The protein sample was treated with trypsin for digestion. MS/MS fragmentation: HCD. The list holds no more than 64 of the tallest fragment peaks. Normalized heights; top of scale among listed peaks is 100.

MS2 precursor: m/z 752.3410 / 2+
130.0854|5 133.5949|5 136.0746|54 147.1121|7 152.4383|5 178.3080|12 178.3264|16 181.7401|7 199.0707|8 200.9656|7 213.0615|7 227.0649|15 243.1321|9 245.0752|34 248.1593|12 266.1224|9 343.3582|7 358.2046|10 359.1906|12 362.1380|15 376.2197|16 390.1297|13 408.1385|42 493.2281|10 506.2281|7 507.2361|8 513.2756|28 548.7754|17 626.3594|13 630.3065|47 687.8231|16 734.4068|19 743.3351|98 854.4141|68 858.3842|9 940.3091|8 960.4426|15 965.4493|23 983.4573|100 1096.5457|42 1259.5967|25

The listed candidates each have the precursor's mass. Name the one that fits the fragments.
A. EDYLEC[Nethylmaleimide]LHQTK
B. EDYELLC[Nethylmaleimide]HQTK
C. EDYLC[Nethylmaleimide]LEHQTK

Pick A, EDYLEC[Nethylmaleimide]LHQTK. How many b and y ions does each candidate match? 14 for A, 12 for B and 12 for C.

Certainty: near certain
Peak identities: 130.0854 = y1-NH3, 136.0746 = imm. Y, 147.1121 = y1, 227.0649 = b2-H2O, 243.1321 = internal-LE, 245.0752 = b2, 248.1593 = y2, 266.1224 = internal-HQ, 358.2046 = y3-H2O, 359.1906 = y3-NH3, 376.2197 = y3, 390.1297 = b3-H2O, 408.1385 = b3, 513.2756 = y4, 548.7754 = y8++, 626.3594 = y5, 630.3065 = y9++, 687.8231 = y10++, 743.3351 = parent-H2O++, 854.4141 = y6, 965.4493 = y7-H2O, 983.4573 = y7, 1096.5457 = y8, 1259.5967 = y9